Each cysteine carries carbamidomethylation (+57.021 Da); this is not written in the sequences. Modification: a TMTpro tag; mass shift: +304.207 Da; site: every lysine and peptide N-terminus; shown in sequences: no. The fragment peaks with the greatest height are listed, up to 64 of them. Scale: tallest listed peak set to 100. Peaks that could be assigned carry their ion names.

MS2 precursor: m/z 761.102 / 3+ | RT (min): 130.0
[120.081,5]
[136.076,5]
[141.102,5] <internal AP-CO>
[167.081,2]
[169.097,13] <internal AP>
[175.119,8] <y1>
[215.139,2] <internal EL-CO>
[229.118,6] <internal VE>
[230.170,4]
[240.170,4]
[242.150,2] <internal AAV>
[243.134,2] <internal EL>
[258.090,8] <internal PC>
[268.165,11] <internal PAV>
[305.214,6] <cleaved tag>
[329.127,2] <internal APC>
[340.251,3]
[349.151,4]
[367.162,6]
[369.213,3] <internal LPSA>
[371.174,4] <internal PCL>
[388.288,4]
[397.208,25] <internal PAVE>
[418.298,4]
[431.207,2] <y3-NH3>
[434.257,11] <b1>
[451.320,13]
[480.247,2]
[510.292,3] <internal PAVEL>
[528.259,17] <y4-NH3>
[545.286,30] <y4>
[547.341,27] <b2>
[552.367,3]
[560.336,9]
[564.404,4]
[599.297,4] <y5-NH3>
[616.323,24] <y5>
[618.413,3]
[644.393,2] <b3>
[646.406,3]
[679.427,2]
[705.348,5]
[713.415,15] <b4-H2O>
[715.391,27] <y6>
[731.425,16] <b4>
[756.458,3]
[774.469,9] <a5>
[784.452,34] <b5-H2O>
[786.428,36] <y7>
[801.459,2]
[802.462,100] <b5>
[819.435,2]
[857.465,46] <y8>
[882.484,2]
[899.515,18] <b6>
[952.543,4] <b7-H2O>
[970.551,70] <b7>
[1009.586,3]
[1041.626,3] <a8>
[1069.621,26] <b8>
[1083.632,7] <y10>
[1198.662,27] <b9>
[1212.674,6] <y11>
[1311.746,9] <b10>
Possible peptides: {"ELPSAPAVELLAAVAPCLR": "99%"}
Elemental formula: C96[13C]7H174N24[15N]2O29S | Calculated mass: 2280.2836 Da | Share of listed intensity explained: 87% | Order not fixed by the main ion series: P16-L18

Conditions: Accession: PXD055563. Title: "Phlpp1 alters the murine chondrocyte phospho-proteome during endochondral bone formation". Species: Mus musculus. The protease here was trypsin. Data acquired on Orbitrap Fusion Lumos.